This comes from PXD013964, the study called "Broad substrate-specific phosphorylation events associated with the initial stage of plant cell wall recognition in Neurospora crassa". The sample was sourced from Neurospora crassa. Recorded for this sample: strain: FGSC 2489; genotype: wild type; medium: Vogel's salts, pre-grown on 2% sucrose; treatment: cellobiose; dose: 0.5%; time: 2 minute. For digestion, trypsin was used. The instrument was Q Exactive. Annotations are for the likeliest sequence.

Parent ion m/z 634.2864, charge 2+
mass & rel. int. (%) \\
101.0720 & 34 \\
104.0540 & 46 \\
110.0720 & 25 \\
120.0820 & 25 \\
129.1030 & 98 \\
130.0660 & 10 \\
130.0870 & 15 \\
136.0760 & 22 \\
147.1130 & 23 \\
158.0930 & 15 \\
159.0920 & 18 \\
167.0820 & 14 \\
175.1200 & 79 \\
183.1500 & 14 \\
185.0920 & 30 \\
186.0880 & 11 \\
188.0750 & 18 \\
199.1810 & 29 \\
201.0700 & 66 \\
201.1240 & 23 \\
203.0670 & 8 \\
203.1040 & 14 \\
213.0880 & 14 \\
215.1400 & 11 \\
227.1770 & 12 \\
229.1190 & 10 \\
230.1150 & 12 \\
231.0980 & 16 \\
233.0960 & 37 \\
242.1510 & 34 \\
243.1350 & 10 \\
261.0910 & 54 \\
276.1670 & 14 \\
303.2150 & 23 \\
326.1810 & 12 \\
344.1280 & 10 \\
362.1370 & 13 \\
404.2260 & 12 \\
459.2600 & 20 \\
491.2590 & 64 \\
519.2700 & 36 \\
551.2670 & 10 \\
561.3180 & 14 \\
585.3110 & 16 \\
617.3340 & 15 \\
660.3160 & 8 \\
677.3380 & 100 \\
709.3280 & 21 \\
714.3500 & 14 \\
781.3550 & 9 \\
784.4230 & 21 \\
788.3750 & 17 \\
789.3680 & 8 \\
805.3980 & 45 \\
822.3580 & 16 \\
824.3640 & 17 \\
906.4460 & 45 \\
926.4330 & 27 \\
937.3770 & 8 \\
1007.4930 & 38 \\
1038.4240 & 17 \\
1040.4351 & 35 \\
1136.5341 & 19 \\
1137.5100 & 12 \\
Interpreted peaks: -
Ranked matches: none found
Neutral mass: 1266.558 Da